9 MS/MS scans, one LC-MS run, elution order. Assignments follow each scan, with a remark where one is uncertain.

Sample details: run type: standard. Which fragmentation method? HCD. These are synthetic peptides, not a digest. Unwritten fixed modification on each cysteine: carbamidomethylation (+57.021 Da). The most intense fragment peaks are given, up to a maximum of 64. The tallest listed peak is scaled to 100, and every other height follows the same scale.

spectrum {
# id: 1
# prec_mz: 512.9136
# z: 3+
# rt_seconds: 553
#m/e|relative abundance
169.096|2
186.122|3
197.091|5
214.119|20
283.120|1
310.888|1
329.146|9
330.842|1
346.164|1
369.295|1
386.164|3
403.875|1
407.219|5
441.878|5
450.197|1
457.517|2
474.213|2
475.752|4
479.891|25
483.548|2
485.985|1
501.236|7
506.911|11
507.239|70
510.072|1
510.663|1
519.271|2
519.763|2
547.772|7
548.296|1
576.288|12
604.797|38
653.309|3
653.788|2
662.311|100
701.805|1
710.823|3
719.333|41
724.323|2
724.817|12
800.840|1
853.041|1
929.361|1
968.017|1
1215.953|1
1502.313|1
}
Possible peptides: {"VNDGGGSHPSRPNSR": "secure, 99%"}
PTMs: none; Molecular formula: C60H97N25O23; Calculated monoisotopic mass: 1535.7189 Da
Assigned peaks: 407.219 is y7++; 475.752 is y8++ +H; 519.271 is y9++ +S; 547.772 is y10++ +G; 576.288 is y11++ +G; 604.797 is y12++ +G; 662.311 is y13++ +D; 441.878 is y13+++; 719.333 is y14++ +N; 479.891 is y14+++; 214.119 is b2 +VN; 329.146 is b3 +D; 386.164 is b4 +G; 653.309 is y13-H2O++; 710.823 is y14-NH3++; 197.091 is b2-NH3; 186.122 is a2; 506.911 is precursor-H2O+++; 507.239 is precursor-NH3+++

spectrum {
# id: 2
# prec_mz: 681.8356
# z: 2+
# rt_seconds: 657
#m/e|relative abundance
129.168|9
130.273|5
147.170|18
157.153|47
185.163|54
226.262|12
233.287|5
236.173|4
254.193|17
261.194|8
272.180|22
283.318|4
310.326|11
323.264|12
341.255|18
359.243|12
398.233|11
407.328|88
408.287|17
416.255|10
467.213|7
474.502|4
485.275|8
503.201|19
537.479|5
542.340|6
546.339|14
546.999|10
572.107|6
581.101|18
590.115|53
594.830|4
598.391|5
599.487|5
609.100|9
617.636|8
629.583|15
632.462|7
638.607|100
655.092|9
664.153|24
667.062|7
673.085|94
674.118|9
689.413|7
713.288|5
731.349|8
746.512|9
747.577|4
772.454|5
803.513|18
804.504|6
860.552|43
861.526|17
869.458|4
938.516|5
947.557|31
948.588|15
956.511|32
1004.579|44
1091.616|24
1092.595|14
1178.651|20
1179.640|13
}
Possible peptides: {"SPSSGSGGGGPKPYK": "uncertain, 60%", "anything else": "uncertain, 40%"}
Assigned peaks: 503.201 is b6; 713.288 is b10-H2O

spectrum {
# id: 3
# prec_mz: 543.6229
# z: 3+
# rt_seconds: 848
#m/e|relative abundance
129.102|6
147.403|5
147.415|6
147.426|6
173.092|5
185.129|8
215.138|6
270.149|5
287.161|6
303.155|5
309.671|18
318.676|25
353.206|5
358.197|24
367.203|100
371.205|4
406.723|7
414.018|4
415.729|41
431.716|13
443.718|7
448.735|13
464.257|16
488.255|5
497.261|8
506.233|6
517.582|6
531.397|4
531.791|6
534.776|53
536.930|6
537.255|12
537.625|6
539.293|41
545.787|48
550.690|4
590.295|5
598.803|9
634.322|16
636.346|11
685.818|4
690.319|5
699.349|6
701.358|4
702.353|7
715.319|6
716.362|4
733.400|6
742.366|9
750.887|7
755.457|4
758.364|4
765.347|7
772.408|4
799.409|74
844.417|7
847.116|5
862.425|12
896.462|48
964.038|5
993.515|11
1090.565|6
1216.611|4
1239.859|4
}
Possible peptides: {"KHSVSPPPPYPGHTK": "secure, 99%"}
PTMs: none; Molecular formula: C75H113N21O20; Calculated monoisotopic mass: 1627.8471 Da
Assigned peaks: 702.353 is y6; 799.409 is y7 +P; 896.462 is y8 +P; 448.735 is y8++; 993.515 is y9 +P; 497.261 is y9++; 750.887 is y14++; 539.293 is b5; 270.149 is b5++; 636.346 is b6 +P; 318.676 is b6++; 733.400 is b7 +P; 367.203 is b7++; 415.729 is b8++ +P; 464.257 is b9++ +P; 1090.565 is b10 +Y; 545.787 is b10++; 129.102 is y1-H2O; 488.255 is y9-H2O++; 742.366 is y14-NH3++; 309.671 is b6-H2O++; 358.197 is b7-H2O++; 406.723 is b8-H2O++

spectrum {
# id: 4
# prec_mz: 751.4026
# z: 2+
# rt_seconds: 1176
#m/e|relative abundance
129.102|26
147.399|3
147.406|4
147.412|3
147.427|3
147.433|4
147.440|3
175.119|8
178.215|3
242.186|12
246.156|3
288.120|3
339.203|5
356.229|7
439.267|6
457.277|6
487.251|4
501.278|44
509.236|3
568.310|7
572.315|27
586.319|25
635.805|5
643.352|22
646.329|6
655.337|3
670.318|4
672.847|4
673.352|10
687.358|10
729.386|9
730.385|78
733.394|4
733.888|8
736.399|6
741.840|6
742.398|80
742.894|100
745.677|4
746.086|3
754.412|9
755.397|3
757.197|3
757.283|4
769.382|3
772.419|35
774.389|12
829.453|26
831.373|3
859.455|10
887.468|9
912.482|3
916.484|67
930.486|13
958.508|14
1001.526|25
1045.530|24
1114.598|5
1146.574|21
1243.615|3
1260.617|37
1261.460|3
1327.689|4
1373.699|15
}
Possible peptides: {"KLNTESVSAAPSAAR": "secure, 99%"}
PTMs: none; Molecular formula: C62H108N20O23; Calculated monoisotopic mass: 1500.7896 Da
Assigned peaks: 175.119 is y1 +R; 246.156 is y2 +A; 501.278 is y5 +PSA; 572.315 is y6 +A; 643.352 is y7 +A; 730.385 is y8 +S; 829.453 is y9 +V; 916.484 is y10 +S; 1045.530 is y11 +E; 1146.574 is y12 +T; 1260.617 is y13 +N; 1373.699 is y14 +L; 687.358 is y14++; 242.186 is b2 +KL; 356.229 is b3 +N; 457.277 is b4 +T; 586.319 is b5 +E; 673.352 is b6 +S; 772.419 is b7 +V; 859.455 is b8 +S; 930.486 is b9 +A; 1001.526 is b10 +A; 1327.689 is b14; 339.203 is b3-NH3; 439.267 is b4-H2O; 568.310 is b5-H2O; 655.337 is b6-H2O; 754.412 is b7-H2O; 755.397 is b7-NH3; 912.482 is b9-H2O; 742.398 is precursor-H2O++; 742.894 is precursor-NH3++
Probable co-eluting peptide: ASTEGVAIQGQQGTR, charge 2, m/z 751.88; its peaks: 646.329 is y6; 774.389 is y7; 887.468 is y8; 958.508 is y9; 1114.598 is y11

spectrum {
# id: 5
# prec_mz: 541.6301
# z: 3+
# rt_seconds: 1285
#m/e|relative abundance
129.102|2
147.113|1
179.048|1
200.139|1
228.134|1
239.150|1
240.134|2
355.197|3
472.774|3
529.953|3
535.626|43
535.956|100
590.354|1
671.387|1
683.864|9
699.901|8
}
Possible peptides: {"QKSTSFPEKITAASK": "probable, 90%"}
PTMs: none; Molecular formula: C71H119N19O24; Calculated monoisotopic mass: 1621.8675 Da
Assigned peaks: 147.113 is y1 +K; 590.354 is y6; 472.774 is y9++ +PEK; 683.864 is y13++; 129.102 is y1-H2O; 239.150 is b2-H2O; 240.134 is b2-NH3; 535.626 is precursor-H2O+++; 535.956 is precursor-NH3+++; 355.197 is PEK internal

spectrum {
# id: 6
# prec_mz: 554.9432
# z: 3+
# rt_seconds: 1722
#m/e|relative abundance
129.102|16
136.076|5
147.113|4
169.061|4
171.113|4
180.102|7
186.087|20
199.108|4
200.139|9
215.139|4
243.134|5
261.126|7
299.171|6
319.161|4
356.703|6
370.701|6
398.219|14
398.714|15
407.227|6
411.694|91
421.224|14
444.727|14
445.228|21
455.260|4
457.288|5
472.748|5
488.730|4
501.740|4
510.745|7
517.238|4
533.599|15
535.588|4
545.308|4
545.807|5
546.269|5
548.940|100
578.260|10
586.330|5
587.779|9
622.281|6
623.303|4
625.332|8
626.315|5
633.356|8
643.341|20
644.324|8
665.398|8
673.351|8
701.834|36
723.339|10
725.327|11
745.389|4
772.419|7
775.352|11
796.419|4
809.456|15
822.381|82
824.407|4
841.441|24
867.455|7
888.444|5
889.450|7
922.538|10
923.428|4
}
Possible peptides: {"AKIENSPTPFCVGDK": "secure, 99%"}
PTMs: only the fixed ones; Molecular formula: C72H115N19O24S; Calculated monoisotopic mass: 1661.8083 Da
Assigned peaks: 147.113 is y1 +K; 319.161 is y3 +GD; 578.260 is y5 +CV; 725.327 is y6 +F; 822.381 is y7 +P; 411.694 is y7++; 923.428 is y8 +T; 510.745 is y9++ +P; 200.139 is b2 +AK; 643.341 is b6; 370.701 is b7++ +P; 841.441 is b8 +T; 421.224 is b8++; 623.303 is b11++ +PFC; 129.102 is y1-H2O; 501.740 is y9-H2O++; 723.339 is y13-H2O++; 625.332 is b6-H2O; 626.315 is b6-NH3; 824.407 is b8-NH3; 548.940 is precursor-H2O+++; 171.113 is PT-CO internal; 199.108 is PT internal; 215.139 is IE-CO internal; 243.134 is IE internal

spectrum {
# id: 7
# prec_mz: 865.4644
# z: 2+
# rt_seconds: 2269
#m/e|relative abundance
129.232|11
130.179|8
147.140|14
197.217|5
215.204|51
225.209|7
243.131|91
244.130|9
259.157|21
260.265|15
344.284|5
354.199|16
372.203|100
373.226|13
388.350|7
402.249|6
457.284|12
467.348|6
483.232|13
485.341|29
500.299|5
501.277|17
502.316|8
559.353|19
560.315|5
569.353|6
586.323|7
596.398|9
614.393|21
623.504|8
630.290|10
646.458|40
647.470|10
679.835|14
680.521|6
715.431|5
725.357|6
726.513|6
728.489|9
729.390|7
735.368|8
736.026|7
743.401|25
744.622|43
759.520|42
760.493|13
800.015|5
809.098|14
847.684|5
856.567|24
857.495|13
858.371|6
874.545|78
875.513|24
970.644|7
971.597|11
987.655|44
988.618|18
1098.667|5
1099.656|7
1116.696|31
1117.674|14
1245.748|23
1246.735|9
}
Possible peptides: {"LEELEEIDLSGNKLK": "uncertain, 60%", "anything else": "uncertain, 40%"}
Assigned peaks: 559.353 is y5; 243.131 is b2 +LE

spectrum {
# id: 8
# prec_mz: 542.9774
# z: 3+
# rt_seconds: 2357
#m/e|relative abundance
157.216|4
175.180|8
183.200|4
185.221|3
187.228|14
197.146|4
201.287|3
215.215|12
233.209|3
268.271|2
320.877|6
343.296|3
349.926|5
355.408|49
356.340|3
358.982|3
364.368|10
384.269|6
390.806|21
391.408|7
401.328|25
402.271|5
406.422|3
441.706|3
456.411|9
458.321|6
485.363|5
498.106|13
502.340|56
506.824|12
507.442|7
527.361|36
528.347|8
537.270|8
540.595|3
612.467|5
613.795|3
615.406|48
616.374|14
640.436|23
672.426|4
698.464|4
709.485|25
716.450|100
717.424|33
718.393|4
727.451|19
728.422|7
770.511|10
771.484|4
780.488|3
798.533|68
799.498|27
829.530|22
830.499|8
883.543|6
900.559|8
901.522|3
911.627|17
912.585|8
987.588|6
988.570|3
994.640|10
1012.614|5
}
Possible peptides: {"RADLAISAITITPER": "uncertain, 60%", "anything else": "uncertain, 40%"}
Assigned peaks: 718.393 is b14-NH3++

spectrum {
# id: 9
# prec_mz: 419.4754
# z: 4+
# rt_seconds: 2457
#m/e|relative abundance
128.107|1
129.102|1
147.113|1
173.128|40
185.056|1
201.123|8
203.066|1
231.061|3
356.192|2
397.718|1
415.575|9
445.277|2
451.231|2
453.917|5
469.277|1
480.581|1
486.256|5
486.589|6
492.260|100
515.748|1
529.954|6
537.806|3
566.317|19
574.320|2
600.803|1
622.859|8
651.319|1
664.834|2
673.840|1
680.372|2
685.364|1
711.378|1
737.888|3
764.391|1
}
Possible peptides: {"SIDDIGHLIHEGLQK": "secure, 99%"}
PTMs: none; Molecular formula: C73H119N21O24; Calculated monoisotopic mass: 1673.8737 Da
Assigned peaks: 147.113 is y1 +K; 445.277 is y4 +GLQ; 574.320 is y5 +E; 711.378 is y6 +H; 356.192 is y6++; 469.277 is y8++ +LI; 537.806 is y9++ +H; 566.317 is y10++ +G; 622.859 is y11++ +I; 415.575 is y11+++; 680.372 is y12++ +D; 453.917 is y12+++; 737.888 is y13++ +D; 492.260 is y13+++; 529.954 is y14+++ +I; 397.718 is y14++++; 201.123 is b2 +SI; 129.102 is y1-H2O; 173.128 is a2; 203.066 is DD-CO internal; 231.061 is DD internal